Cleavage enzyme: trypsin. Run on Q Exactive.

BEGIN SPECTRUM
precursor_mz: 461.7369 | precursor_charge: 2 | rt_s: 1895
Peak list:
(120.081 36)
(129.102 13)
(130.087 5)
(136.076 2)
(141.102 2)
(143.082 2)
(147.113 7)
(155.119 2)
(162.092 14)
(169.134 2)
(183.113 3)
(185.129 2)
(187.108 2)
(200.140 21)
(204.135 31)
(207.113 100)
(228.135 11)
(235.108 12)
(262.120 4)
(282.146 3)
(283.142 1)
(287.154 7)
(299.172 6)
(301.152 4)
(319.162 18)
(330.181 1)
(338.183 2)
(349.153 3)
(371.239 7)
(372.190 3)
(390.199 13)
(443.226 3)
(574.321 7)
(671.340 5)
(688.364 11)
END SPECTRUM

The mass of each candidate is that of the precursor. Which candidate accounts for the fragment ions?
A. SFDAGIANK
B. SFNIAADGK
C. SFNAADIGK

The answer is B. Count the b and y ions that match: 3 for A, 8 for B and 6 for C.

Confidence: 0.99
Fragment matches:
* 120.081 = immonium F
* 129.102 = y1-18
* 130.087 = y1-17
* 143.082 = internal AA
* 147.113 = y1
* 185.129 = internal IA
* 187.108 = y2-17
* 200.140 = internal NI-28
* 204.135 = y2
* 207.113 = a2
* 228.135 = internal NI
* 235.108 = b2
* 262.120 = internal FN
* 299.172 = internal NIA
* 301.152 = y3-18
* 319.162 = y3
* 349.153 = b3
* 372.190 = y4-18
* 390.199 = y4
* 443.226 = y5-18
* 574.321 = y6
* 671.340 = y7-17
* 688.364 = y7